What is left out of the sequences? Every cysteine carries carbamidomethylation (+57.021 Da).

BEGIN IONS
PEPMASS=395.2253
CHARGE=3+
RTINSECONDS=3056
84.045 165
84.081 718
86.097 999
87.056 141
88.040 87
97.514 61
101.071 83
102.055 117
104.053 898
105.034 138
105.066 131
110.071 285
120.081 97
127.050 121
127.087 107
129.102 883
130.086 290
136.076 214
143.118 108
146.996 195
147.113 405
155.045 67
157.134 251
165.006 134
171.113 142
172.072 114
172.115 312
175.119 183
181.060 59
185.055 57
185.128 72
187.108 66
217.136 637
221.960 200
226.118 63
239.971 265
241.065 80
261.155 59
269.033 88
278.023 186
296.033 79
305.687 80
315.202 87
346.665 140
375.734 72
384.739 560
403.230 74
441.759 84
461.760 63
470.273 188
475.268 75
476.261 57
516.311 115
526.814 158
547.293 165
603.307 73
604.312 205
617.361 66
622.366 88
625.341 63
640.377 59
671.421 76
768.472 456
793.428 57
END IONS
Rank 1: MLGNPSRLPAK
Match confidence: secure
Other possibilities: none in contention
Mods: none; Molecular formula: C51H90N16O14S; Calculated mass: 1182.6543 Da; Intensity explained: 58%; Bonds covered: 7 of 10; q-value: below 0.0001; Order not fixed by the main ion series: S6-L8, P9-A10
Fragment ions: 147.113 -> y1, 315.202 -> y3, 671.421 -> y6, 768.472 -> y7, 384.739 -> y7++, 441.759 -> y8++, 470.273 -> y9++, 526.814 -> y10++, 129.102 -> y1-H2O, 130.086 -> y1-NH3, 375.734 -> y7-H2O++, 461.760 -> y9-NH3++, 217.136 -> a2, 143.118 -> LG-CO internal, 171.113 -> LG internal, 172.072 -> GN internal, 622.366 -> PSRLPA internal, 84.081 -> Imm-K-NH3, 86.097 -> Imm-L/I, 87.056 -> Imm-N, 104.053 -> Imm-M

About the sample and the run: Species in the dataset: Homo sapiens and Mus musculus. The peptides result from digestion with trypsin. The instrument was Q Exactive.